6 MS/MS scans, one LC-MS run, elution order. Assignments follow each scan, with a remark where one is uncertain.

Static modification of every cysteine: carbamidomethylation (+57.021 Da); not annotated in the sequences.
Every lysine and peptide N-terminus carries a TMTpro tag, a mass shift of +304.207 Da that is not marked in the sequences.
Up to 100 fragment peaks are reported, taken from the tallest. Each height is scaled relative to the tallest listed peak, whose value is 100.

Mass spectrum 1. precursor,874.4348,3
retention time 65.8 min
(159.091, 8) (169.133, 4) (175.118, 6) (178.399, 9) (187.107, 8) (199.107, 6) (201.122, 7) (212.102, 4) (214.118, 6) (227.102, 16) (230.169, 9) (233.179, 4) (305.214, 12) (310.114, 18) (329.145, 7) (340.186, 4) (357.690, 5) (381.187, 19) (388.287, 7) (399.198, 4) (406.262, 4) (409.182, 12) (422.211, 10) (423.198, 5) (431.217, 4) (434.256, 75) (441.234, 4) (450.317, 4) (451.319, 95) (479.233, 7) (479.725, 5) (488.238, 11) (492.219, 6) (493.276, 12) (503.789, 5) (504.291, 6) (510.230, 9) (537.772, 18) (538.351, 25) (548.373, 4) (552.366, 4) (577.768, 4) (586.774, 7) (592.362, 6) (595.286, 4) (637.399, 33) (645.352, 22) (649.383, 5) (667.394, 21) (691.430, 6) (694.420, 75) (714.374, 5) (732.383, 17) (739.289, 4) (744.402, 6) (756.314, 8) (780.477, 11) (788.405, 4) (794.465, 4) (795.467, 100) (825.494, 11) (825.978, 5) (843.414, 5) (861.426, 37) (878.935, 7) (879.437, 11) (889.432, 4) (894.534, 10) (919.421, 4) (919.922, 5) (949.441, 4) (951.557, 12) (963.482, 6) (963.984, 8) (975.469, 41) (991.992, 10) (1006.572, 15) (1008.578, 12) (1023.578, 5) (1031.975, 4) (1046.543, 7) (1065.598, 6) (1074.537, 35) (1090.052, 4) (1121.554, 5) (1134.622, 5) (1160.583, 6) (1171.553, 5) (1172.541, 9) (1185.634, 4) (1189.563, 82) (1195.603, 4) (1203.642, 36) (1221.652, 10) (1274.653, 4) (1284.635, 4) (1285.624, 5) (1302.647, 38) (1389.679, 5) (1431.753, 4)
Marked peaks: 451.319 = y1 | 637.399 = y2 | 694.420 = y3 | 795.467 = y4 | 894.534 = y5 | 951.557 = y6 | 1008.578 = y7 | 1065.598 = y8 | 434.256 = b1 | 645.352 = b3 | 732.383 = b4 | 861.426 = b5 | 975.469 = b6 | 1074.537 = b7 | 1189.563 = b8 | 1302.647 = b9 | 1389.679 = b10 | 1134.622 = y9-H3PO4 | 1221.652 = y10-H3PO4 | 714.374 = b4-H2O | 843.414 = b5-H2O | 1171.553 = b8-H2O | 1172.541 = b8-NH3 | 1284.635 = b9-H2O | 1285.624 = b9-NH3 | 406.262 = a1 | 1046.543 = a7 | 1274.653 = a9 | 201.122 = internal IS | 212.102 = internal PN | 214.118 = internal NV | 329.145 = internal NVD | 159.091 = immonium W | 305.214 = tag ion
Sequence: EPNSENVDISS(+79.97)GGGVTGWK (85%)

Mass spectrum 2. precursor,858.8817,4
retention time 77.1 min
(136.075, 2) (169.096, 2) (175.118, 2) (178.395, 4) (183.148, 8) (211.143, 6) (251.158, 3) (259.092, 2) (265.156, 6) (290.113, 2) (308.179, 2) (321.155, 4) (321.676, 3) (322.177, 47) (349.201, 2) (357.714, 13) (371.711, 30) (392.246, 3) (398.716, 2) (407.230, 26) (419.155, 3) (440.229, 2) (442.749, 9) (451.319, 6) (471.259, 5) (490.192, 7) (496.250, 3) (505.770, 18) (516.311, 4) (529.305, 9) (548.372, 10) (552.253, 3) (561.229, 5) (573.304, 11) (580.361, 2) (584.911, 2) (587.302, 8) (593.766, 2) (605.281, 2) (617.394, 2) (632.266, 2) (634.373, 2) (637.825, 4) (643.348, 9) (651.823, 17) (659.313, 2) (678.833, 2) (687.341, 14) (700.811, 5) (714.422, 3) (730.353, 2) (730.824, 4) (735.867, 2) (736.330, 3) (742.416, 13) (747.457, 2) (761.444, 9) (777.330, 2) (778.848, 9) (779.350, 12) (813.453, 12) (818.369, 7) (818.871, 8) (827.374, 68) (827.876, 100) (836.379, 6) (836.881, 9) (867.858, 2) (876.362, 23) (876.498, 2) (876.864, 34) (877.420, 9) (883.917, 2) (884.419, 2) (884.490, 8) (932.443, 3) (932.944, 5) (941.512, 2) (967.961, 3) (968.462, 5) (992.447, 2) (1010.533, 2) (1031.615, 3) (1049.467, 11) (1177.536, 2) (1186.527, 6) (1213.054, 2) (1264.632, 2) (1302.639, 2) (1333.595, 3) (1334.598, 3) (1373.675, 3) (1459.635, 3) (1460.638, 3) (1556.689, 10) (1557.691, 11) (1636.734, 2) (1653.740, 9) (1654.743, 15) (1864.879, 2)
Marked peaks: 175.118 = y1 | 496.250 = y4 | 659.313 = y5 | 730.353 = y6 | 877.420 = y7 | 992.447 = y8 | 1049.467 = y9 | 1186.527 = y10 | 593.766 = y10 2+ | 1333.595 = y11 | 876.362 = y15 2+ | 392.246 = b1 | 529.305 = b2 | 265.156 = b2 2+ | 643.348 = b3 | 322.177 = b3 2+ | 742.416 = b4 | 371.711 = b4 2+ | 813.453 = b5 | 407.230 = b5 2+ | 884.490 = b6 | 442.749 = b6 2+ | 941.512 = b7 | 471.259 = b7 2+ | 700.811 = b10 2+ | 736.330 = b11 2+ | 321.155 = y2-NH3 | 1459.635 = y13-H3PO4 | 1556.689 = y14-H3PO4 | 778.848 = y14-H3PO4 2+ | 1653.740 = y15-H3PO4 | 827.374 = y15-H3PO4 2+ | 867.858 = y15-NH3 2+ | 883.917 = y16-H3PO4 2+ | 932.443 = y17-H3PO4 2+ | 967.961 = y18-H3PO4 2+ | 398.716 = b5-NH3 2+ | 1010.533 = b8-H3PO4 | 505.770 = b8-H3PO4 2+ | 587.302 = b9-H3PO4 2+ | 1302.639 = b10-H3PO4 | 651.823 = b10-H3PO4 2+ | 1373.675 = b11-H3PO4 | 687.341 = b11-H3PO4 2+ | 735.867 = b12-H3PO4 2+ | 714.422 = a4 | 169.096 = internal AP | 183.148 = internal PL-CO | 211.143 = internal PL | 136.075 = immonium Y | 779.350 = y14-H3PO4 2+ iso1 | 827.876 = y15-H3PO4 2+ iso1 | 876.864 = y15 2+ iso1 | 884.419 = y16-H3PO4 2+ iso1 | 932.944 = y17-H3PO4 2+ iso1 | 968.462 = y18-H3PO4 2+ iso1 | 1334.598 = y11 iso1 | 1460.638 = y13-H3PO4 iso1 | 1557.691 = y14-H3PO4 iso1 | 1654.743 = y15-H3PO4 iso1
Sequence: SHNVAAGS(+79.97)YEAPLPPGS(+79.97)FHGDFAYGTYR (99%)

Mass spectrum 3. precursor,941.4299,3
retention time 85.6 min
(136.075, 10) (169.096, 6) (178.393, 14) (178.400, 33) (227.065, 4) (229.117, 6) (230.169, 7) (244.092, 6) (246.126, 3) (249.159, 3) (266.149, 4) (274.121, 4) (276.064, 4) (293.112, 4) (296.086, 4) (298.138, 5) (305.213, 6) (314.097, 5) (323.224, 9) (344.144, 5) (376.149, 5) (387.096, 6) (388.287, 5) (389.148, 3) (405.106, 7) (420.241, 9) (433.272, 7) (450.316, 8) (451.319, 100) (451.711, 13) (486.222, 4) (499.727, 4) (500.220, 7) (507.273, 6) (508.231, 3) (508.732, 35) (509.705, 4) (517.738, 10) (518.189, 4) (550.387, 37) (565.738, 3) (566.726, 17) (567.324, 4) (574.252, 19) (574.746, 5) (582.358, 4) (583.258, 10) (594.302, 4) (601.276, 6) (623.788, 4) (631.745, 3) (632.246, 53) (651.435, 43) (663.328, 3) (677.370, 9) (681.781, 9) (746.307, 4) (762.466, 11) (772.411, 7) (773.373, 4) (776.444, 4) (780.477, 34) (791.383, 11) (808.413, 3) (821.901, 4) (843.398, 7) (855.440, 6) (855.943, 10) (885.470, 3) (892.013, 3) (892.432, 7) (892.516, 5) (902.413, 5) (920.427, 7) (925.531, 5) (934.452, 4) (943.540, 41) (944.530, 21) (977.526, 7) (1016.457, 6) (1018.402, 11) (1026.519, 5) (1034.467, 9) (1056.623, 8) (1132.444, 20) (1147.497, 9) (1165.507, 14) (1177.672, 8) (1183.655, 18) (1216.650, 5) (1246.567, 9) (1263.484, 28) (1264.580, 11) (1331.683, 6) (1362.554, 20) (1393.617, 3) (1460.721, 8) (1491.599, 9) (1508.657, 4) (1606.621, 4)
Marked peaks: 451.319 = y1 | 550.387 = y2 | 651.435 = y3 | 780.477 = y4 | 943.540 = y5 | 1056.623 = y6 | 1216.650 = y7 | 1331.683 = y8 | 1460.721 = y9 | 420.241 = b1 | 507.273 = b2 | 594.302 = b3 | 1018.402 = b6 | 1132.444 = b7 | 1263.484 = b8 | 1362.554 = b9 | 1491.599 = b10 | 1606.621 = b11 | 762.466 = y4-H2O | 925.531 = y5-H2O | 663.328 = b4-H3PO4 | 791.383 = b5-H3PO4 | 920.427 = b6-H3PO4 | 1034.467 = b7-H3PO4 | 1165.507 = b8-H3PO4 | 1264.580 = b9-H3PO4 | 1393.617 = b10-H3PO4 | 1508.657 = b11-H3PO4 | 229.117 = internal VE | 244.092 = internal EN | 246.126 = internal CL-CO | 274.121 = internal CL | 276.064 = internal DC | 293.112 = internal YE | 344.144 = internal VED | 387.096 = internal EDC-H2O | 389.148 = internal DCL | 405.106 = internal EDC | 518.189 = internal EDCL | 136.075 = immonium Y | 305.213 = tag ion
Sequence: DSSS(+79.97)QENMVEDCLYETVK (90%); alternatively DSS(+79.97)SQENMVEDCLYETVK (5%)
The fragments leave the site open.

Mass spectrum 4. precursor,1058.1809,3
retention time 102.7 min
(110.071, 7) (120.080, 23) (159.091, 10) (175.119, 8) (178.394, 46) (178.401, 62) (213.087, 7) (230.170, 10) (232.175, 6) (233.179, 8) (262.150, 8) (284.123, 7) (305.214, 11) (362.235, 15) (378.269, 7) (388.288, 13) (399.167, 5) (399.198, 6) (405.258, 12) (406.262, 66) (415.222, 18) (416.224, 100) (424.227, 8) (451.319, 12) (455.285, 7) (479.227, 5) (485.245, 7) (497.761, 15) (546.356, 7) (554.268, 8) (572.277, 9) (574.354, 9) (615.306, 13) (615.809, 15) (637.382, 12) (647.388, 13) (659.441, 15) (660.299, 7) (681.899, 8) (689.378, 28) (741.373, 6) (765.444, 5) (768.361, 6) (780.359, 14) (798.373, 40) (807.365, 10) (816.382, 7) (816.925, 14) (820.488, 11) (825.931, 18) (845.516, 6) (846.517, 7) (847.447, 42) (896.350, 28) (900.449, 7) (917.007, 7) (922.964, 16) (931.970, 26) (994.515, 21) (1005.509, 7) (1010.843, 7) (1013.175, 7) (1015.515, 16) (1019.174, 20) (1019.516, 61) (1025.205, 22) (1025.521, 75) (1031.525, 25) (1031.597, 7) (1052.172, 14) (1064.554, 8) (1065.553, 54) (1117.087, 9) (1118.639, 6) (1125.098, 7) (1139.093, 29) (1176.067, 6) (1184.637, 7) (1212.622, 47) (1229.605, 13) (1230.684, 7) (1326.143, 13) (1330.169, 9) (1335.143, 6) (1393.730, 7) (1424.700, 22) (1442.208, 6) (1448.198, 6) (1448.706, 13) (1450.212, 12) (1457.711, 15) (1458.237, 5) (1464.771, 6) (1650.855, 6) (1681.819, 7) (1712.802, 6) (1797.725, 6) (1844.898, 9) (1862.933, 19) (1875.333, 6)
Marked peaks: 175.119 = y1 | 262.150 = y2 | 416.224 = y4 | 896.350 = y8 | 406.262 = b1 | 574.354 = b3 | 689.378 = b4 | 847.447 = b6 | 994.515 = b7 | 1065.553 = b8 | 1212.622 = b9 | 1424.700 = b11 | 1681.819 = b13 | 1139.093 = b15 2+ | 399.198 = y4-NH3 | 485.245 = y5-H3PO4 | 572.277 = y6-H3PO4 | 798.373 = y8-H3PO4 | 1230.684 = y9-H3PO4 | 1393.730 = y10-H3PO4 | 1464.771 = y11-H3PO4 | 1650.855 = y12-H3PO4 | 825.931 = y12-H3PO4 2+ | 1862.933 = y14-H3PO4 | 931.970 = y14-H3PO4 2+ | 1005.509 = y15-H3PO4 2+ | 1335.143 = y22-H3PO4 2+ | 1330.169 = b19-H3PO4 2+ | 378.269 = a1 | 546.356 = a3 | 1025.521 = precursor-H3PO4 3+ | 1052.172 = precursor-H2O 3+ | 213.087 = internal PD | 284.123 = internal PAD | 399.167 = internal PDW | 120.080 = immonium F | 159.091 = immonium W | 305.214 = tag ion
Sequence: TPADTGFAFPDWAYKPESS(+79.97)PGSR (95%)

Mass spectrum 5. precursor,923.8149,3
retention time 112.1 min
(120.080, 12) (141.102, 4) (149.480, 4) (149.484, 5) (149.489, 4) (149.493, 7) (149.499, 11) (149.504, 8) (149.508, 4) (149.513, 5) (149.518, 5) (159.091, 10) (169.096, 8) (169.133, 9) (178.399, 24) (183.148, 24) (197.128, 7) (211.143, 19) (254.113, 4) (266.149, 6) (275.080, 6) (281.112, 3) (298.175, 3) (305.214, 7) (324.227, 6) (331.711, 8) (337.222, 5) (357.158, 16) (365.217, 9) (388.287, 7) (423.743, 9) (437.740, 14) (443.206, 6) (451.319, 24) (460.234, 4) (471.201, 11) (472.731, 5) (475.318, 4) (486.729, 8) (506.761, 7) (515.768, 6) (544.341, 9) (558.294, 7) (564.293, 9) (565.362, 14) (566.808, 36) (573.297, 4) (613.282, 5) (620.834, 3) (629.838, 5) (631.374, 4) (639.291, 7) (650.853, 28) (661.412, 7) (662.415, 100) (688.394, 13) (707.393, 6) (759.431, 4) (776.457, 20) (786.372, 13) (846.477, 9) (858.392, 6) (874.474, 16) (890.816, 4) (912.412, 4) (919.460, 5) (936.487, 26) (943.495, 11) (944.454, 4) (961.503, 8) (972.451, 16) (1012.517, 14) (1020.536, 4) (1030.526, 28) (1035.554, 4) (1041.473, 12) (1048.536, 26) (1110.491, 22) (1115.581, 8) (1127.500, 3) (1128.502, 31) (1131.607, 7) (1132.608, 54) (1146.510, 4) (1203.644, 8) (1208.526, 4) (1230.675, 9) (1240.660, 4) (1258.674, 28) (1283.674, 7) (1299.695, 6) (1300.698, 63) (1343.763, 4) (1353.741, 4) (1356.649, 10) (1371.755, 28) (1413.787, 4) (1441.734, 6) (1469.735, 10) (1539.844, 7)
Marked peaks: 451.319 = y1 | 565.362 = y2 | 662.415 = y3 | 331.711 = y3 2+ | 776.457 = y4 | 936.487 = y5 | 1035.554 = y6 | 1132.608 = y7 | 566.808 = y7 2+ | 1203.644 = y8 | 1300.698 = y9 | 650.853 = y9 2+ | 1413.787 = y10 | 707.393 = y10 2+ | 475.318 = b2 | 786.372 = b5 | 972.451 = b6 | 1146.510 = b8 | 1356.649 = b10 | 1469.735 = b11 | 759.431 = y4-NH3 | 919.460 = y5-NH3 | 460.234 = y5-NH3 2+ | 1115.581 = y7-NH3 | 558.294 = y7-NH3 2+ | 1283.674 = y9-NH3 | 544.341 = b3-H3PO4 | 631.374 = b4-H3PO4 | 688.394 = b5-H3PO4 | 874.474 = b6-H3PO4 | 961.503 = b7-H3PO4 | 1041.473 = b7-H2O | 1048.536 = b8-H3PO4 | 1128.502 = b8-H2O | 1258.674 = b10-H3PO4 | 1371.755 = b11-H3PO4 | 1539.844 = b13-H3PO4 | 944.454 = a6 | 1441.734 = a11 | 141.102 = internal PA-CO | 169.096 = internal PA | 169.133 = internal PV-CO | 183.148 = internal PL-CO | 197.128 = internal PV | 211.143 = internal PL | 266.149 = internal PAP | 275.080 = internal CN | 298.175 = internal SPL | 324.227 = internal PLL | 357.158 = internal PVC | 365.217 = internal PAPV | 471.201 = internal PVCN | 639.291 = internal PAPVCN | 159.091 = immonium W | 305.214 = tag ion
Sequence: GLS(+79.97)SGWSSPLLPAPVCNPNK (75%); alternatively GLSS(+79.97)GWSSPLLPAPVCNPNK (25%)
The fragments leave the site open.

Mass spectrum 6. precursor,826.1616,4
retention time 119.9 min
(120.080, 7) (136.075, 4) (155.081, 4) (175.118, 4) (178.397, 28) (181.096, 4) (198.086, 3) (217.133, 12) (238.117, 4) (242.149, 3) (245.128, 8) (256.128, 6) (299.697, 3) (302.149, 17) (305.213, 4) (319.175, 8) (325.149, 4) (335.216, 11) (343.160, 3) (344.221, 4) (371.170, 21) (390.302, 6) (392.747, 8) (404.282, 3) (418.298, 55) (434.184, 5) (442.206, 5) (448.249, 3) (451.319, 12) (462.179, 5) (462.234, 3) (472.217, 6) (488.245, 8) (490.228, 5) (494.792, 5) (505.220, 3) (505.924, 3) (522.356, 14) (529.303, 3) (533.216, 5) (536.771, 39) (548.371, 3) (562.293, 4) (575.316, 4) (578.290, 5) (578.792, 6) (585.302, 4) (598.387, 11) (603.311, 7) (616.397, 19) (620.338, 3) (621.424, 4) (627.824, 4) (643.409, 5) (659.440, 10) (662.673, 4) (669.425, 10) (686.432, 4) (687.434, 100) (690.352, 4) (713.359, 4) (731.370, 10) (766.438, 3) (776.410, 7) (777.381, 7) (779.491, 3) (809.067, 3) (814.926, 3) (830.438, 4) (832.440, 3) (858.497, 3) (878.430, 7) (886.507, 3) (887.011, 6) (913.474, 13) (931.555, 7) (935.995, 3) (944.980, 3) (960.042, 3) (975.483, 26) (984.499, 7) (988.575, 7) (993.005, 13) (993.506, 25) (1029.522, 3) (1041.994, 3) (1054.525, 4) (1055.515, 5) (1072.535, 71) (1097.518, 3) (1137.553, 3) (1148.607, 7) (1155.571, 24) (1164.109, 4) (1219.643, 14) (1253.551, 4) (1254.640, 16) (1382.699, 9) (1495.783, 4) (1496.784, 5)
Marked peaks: 175.118 = y1 | 448.249 = y4 | 562.293 = y5 | 690.352 = y6 | 777.381 = y7 | 878.430 = y8 | 975.483 = y9 | 488.245 = y9 2+ | 1072.535 = y10 | 536.771 = y10 2+ | 1253.551 = y11 | 1041.994 = y19 2+ | 418.298 = b1 | 616.397 = b3 | 687.434 = b4 | 931.555 = b6 | 988.575 = b7 | 1148.607 = b8 | 1219.643 = b9 | 1054.525 = y10-H2O | 1055.515 = y10-NH3 | 1155.571 = y11-H3PO4 | 578.290 = y11-H3PO4 2+ | 1254.640 = y12-H3PO4 | 627.824 = y12-H3PO4 2+ | 1382.699 = y13-H3PO4 | 1495.783 = y14-H3PO4 | 993.005 = y19-H3PO4 2+ | 598.387 = b3-H2O | 669.425 = b4-H2O | 390.302 = a1 | 659.440 = a4 | 155.081 = internal PG | 217.133 = internal PF-CO | 238.117 = internal PGT-H2O | 242.149 = internal LQ | 245.128 = internal PF | 256.128 = internal PGT | 302.149 = internal PFG | 343.160 = internal PGTS | 462.179 = internal PFGC | 490.228 = internal PGTSF | 533.216 = internal PFGCA | 603.311 = internal PGTSFL | 120.080 = immonium F | 305.213 = tag ion | 578.792 = y11-H3PO4 2+ iso1 | 993.506 = y19-H3PO4 2+ iso1 | 1496.784 = y14-H3PO4 iso1
Sequence: LPTAPFGCAPGTSFLQVT(+79.97)PPTSQNTTAR (99%)

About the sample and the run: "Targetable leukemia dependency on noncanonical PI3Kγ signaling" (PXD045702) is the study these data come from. Sample origin: Homo sapiens. Urea lysis, reduction/alkylation, LysC/trypsin digestion, TMTpro-18plex labelling, Fe-NTA phosphopeptide enrichment (mini-phos), StageTip desalting; nanoLC on Accucore C18 column, Orbitrap Fusion Lumos with FAIMSpro, high-resolution MS2. Sample details: extract: phosphopeptide enrichment (Fe-NTA). Proteolysis was carried out with trypsin. Note that the data were acquired on Orbitrap Fusion Lumos with HCD fragmentation.